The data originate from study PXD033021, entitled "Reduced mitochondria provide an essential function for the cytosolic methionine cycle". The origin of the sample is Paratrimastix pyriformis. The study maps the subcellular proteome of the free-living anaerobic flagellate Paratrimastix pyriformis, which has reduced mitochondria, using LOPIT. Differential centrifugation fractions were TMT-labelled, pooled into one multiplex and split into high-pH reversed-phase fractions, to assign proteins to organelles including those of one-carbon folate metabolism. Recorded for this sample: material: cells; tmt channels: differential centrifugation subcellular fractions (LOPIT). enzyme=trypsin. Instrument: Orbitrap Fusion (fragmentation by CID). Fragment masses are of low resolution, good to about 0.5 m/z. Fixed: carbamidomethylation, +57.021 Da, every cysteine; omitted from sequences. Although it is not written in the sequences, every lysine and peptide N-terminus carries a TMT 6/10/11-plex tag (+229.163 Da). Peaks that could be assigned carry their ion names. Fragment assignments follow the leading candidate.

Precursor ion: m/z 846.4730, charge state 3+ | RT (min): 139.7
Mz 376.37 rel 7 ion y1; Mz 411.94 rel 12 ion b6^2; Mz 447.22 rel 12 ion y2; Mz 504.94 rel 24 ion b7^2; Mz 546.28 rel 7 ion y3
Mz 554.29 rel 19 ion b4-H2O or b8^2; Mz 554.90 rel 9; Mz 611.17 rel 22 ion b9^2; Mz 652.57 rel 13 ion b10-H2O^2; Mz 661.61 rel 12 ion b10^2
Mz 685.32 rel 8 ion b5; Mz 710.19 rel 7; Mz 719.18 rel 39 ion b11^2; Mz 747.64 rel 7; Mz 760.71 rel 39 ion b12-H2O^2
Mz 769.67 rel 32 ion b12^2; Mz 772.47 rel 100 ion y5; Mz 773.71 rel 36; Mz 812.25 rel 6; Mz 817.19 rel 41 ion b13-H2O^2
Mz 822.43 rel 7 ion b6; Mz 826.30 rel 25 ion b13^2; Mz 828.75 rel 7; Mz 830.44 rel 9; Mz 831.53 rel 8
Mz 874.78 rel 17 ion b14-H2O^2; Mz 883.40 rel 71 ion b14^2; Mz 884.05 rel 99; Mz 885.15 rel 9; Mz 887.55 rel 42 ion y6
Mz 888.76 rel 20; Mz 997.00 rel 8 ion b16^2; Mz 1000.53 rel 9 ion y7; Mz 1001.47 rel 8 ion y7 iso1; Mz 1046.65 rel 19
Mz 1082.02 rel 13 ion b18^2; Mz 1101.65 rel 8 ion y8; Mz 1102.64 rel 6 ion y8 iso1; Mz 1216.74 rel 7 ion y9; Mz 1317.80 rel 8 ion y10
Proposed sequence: DVAGLHWVLTDTLDPEVAK
Match probability: 99%
Molecular formula: C110[13C]8H187N25[15N]2O34
Calculated mass: 2536.3943 Da
Intensity explained: 72%
Bonds covered: 12 of 18
Precursor neutral mass: 2536.397 Da
Order not fixed by the main ion series: D1-L5, V8-L9, P15-E16